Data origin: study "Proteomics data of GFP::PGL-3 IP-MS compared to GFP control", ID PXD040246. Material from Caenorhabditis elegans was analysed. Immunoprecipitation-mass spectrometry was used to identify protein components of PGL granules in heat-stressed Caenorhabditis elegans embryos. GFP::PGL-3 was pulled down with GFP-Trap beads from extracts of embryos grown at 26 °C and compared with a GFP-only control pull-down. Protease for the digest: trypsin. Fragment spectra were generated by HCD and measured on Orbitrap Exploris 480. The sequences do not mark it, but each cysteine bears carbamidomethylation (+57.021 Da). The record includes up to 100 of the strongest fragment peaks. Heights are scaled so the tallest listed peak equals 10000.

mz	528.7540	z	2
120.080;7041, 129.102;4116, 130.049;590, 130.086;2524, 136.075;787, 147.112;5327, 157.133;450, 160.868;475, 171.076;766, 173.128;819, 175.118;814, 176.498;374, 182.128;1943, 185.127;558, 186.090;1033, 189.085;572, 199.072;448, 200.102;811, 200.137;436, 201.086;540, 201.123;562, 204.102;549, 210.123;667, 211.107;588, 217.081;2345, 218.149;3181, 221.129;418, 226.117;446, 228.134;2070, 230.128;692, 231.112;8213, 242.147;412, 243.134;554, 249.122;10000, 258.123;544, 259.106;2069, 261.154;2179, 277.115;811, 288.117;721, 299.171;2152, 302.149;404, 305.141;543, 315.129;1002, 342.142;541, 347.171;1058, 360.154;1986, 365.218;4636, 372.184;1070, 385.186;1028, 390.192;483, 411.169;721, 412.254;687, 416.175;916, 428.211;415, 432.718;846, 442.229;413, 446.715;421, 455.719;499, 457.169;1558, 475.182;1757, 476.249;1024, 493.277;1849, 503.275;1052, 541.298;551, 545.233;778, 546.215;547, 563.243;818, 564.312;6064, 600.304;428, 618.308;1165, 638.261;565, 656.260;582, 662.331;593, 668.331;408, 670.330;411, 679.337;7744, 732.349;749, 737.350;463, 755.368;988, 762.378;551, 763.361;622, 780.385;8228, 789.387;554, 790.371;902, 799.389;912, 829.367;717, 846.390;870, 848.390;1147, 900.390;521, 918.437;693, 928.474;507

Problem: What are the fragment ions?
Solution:
| m/z | ion |
|---|---|
| 147.112 | y1 |
| 218.149 | y2 |
| 365.218 | y3 |
| 493.277 | y4 |
| 564.312 | y5 |
| 679.337 | y6 |
| 780.385 | y7 |
| 277.115 | b2 |
| 129.102 | y1-H2O |
| 130.086 | y1-NH3 |
| 200.137 | y2-H2O |
| 201.123 | y2-NH3 |
| 476.249 | y4-NH3 |
| 762.378 | y7-H2O |
| 763.361 | y7-NH3 |
| 455.719 | y8-NH3²⁺ |
| 259.106 | b2-H2O |
| 360.154 | b3-H2O |
| 475.182 | b4-H2O |
| 546.215 | b5-H2O |
| 249.122 | a2 |
| 189.085 | int TD-CO |
| 199.072 | int TD-H2O |
| 200.102 | int AQ |
| 217.081 | int TD |
| 288.117 | int TDA |
| 315.129 | int DAQ |
| 347.171 | int AQF |
| 416.175 | int TDAQ |
| 120.080 | immonium F |

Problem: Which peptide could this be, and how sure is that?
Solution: EFTDAQFAK
P(correct): 0.99
Lower-ranked matches: none

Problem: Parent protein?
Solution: Dynein light intermediate chain (dli-1, G5ED34), residues 243 to 251.

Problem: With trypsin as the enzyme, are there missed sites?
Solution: There are none.